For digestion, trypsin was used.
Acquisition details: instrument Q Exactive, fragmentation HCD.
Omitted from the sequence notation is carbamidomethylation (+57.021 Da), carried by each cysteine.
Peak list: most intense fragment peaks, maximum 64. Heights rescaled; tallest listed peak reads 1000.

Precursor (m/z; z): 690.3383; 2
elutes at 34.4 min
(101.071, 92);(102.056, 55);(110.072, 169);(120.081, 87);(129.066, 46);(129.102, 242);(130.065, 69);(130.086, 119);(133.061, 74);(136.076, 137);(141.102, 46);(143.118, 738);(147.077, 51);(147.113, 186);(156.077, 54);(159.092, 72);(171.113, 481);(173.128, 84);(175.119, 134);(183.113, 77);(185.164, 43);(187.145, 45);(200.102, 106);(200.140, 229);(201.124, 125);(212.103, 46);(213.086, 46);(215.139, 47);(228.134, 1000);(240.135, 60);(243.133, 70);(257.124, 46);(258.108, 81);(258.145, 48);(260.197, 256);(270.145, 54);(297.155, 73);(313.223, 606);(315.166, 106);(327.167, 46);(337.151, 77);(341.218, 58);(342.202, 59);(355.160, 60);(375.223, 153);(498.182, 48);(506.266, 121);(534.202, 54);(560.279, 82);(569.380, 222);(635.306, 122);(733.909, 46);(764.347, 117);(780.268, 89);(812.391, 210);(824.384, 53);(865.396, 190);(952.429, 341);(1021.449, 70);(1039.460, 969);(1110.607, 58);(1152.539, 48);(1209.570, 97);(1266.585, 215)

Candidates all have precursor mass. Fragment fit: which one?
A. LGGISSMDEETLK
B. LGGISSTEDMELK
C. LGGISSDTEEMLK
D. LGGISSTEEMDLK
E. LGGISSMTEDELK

D. Counting the matched b and y ions gives 11 for A, 13 for B, 11 for C, 15 for D and 11 for E.

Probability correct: 99%
Peak assignments:
* 147.113 = y1
* 260.197 = y2
* 375.223 = y3
* 506.266 = y4
* 635.306 = y5
* 764.347 = y6
* 865.396 = y7
* 952.429 = y8
* 1039.460 = y9
* 1152.539 = y10
* 1209.570 = y11
* 1266.585 = y12
* 171.113 = b2
* 228.134 = b3
* 341.218 = b4
* 129.102 = y1-H2O
* 130.086 = y1-NH3
* 1021.449 = y9-H2O
* 143.118 = a2
* 200.140 = a3
* 313.223 = a4
* 173.128 = internal-IS-CO
* 183.113 = internal-IS-H2O
* 201.124 = internal-IS
* 240.135 = internal-GIS-H2O
* 258.145 = internal-GIS
* 315.166 = internal-GGIS
* 102.056 = Imm-E